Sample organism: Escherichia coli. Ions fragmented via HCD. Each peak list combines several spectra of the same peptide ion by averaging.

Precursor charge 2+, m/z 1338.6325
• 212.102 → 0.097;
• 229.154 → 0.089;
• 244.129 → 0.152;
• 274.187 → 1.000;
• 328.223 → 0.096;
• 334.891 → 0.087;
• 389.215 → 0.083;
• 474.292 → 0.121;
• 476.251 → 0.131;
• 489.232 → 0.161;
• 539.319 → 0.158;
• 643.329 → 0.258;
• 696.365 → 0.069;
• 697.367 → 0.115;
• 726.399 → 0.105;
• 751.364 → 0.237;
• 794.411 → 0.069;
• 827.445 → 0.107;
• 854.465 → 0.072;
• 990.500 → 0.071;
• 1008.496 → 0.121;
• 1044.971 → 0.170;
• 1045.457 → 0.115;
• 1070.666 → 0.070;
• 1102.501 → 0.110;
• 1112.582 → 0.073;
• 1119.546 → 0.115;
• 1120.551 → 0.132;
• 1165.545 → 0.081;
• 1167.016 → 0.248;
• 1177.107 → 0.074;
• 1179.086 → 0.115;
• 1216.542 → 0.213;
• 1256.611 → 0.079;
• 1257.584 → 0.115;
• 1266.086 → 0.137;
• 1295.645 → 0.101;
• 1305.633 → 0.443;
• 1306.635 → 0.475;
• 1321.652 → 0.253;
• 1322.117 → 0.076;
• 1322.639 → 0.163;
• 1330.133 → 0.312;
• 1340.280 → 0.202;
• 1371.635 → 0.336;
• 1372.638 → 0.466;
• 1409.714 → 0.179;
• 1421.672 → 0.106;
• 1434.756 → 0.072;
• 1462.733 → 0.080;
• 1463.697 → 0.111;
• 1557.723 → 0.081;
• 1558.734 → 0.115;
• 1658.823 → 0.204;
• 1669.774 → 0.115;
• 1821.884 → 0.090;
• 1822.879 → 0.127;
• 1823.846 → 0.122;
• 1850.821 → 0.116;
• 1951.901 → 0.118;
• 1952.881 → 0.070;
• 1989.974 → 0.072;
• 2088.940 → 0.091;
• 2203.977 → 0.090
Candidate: ISFQIHTYEHDPAETNFGDEVVK
Conf.: good
Competing matches: none
PTMs: none
Monoisotopic mass: 2675.2504 Da
Intensity explained: 35%
Cleavages seen: 9 of 22
Marked peaks:
mz,ion
1306.635,y12 13C
1372.638,b11 13C
1305.633,y12
1371.635,b11
1330.133,prec-NH3^2
1120.551,b9 13C
476.251,b4
1008.496,y9
474.292,y4
1119.546,b9
1558.734,y14 13C
827.445,b7
726.399,b6
328.223,y3-NH3
229.154,y2-NH3
389.215,internal FQI
1557.723,y14
1256.611,b10
990.500,b8